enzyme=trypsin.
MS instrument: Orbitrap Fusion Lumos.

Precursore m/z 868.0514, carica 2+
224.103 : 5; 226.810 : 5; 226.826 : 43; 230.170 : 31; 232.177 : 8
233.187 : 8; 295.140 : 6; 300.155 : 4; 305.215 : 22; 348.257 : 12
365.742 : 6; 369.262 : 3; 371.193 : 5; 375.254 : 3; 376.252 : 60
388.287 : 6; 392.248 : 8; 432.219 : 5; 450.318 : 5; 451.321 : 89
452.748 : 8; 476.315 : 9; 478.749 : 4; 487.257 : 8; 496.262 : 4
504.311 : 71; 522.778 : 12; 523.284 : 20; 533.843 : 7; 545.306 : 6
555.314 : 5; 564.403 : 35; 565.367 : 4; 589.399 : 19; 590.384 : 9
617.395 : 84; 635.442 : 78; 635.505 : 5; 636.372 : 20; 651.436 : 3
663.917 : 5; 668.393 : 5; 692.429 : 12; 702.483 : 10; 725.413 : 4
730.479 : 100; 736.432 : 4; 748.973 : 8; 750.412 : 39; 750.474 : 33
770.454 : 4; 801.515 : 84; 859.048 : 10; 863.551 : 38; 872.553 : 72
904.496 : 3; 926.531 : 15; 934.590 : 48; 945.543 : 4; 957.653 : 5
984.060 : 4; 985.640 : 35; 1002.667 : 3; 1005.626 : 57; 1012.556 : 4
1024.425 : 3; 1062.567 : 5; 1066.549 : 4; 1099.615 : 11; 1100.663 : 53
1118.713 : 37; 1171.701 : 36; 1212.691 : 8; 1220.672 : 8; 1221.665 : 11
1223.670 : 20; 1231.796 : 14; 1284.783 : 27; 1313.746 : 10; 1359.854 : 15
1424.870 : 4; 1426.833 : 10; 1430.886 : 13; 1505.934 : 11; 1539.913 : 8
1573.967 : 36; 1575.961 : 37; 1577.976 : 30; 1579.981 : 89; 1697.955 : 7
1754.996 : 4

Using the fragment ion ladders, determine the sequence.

The uncharged mass of the precursor at m/z 868.0514 (2+) is 1734.088 Da.

The y series is read from the C-terminus and starts from water plus a proton (19.018):
y1 451.321: +432.303 = K(+304.21)
y2 564.403: +113.082 = L/I
y3 635.442: +71.039 = A
y4 750.474: +115.032 = D
y5 863.551: +113.077 = L/I
y6 934.590: +71.039 = A
y7 1005.626: +71.036 = A
y8 1118.713: +113.087 = L/I
y9 1231.796: +113.083 = L/I
y10 1359.854: +128.058 = Q
Difference between MH+ and the last y ion: 375.24 = A with the terminal +304.21

Series: b; read from: N-terminus; start: a proton (1.007):
b1 376.252: +375.245 = A with the terminal +304.21
b2 504.311: +128.059 = Q
b3 617.395: +113.084 = L/I
b4 730.479: +113.084 = L/I
b5 801.515: +71.036 = A
b6 872.553: +71.038 = A
b7 985.640: +113.087 = L/I
b8 1100.663: +115.023 = D
b9 1171.701: +71.038 = A
b10 1284.783: +113.082 = L/I
From the last b ion up to MH+ less water: 432.30 = K(+304.21)

Peptide matched to the spectrum: [TMTpro]-AQLLAAIDALK[TMTpro], computed mass 1734.090 Da. Telling L from I takes more than these masses.

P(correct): 0.99
Assignments: 730.479 b4; 451.321 y1; 801.515 b5; 617.395 b3; 635.442 y3; 872.553 b6; 504.311 b2; 376.252 b1; 1005.626 y7; 1100.663 b8; 934.590 y6; 863.551 y5; 1118.713 y8; 1171.701 b9; 564.403 y2; 985.640 b7; 750.474 y4; 1284.783 b10; 305.215 intact tag; 589.399 a3; 1359.854 y10; 1231.796 y9; 348.257 a1; 859.048 p-H2O++; 702.483 a4; 476.315 a2; 371.193 int. AAID; 300.155 int. AID